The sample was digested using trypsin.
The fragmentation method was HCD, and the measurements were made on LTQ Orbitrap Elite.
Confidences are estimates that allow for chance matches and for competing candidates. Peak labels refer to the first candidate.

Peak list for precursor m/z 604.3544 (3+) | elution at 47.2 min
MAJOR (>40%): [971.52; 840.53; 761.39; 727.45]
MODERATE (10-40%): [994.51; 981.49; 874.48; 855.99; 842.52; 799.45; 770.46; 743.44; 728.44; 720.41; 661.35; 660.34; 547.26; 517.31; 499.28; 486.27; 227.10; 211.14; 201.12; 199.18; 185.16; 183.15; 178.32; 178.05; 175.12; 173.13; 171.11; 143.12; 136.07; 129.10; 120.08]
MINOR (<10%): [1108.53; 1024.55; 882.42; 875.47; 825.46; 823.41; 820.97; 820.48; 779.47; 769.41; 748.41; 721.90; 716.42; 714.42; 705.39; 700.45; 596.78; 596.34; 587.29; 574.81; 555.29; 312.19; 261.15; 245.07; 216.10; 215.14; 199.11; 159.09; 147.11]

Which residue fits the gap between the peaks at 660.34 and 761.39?
Here the gap is 101.05, a match for threonine (T) with its residue mass of 101.05.

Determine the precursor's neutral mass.
With 1.00728 as the proton mass, (m/z − 1.00728) × 3 = 1810.041 Da.

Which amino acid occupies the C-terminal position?
Arginine, symbol R.

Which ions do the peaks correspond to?
b2-18(2+) = 120.08, y1 = 175.12, int LP-28 = 183.15, int LP = 211.14, int IT = 215.14, int PIT = 312.19, y9(2+) = 486.27, b4 = 517.31, y5 = 547.26, y6 = 660.34, b6 = 727.45, y7 = 761.39, b7 = 840.53, y8 = 874.48, y9 = 971.52

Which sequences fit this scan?
KQFLPIIPITINNSGR, high

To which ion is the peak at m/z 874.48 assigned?
m/z 874.48 corresponds to y8, i.e. the last 8 residues (ITINNSGR), charge 1+.

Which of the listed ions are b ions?
b4, b6 and b7.

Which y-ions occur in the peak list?
y1, y5, y6, y7, y8 and y9.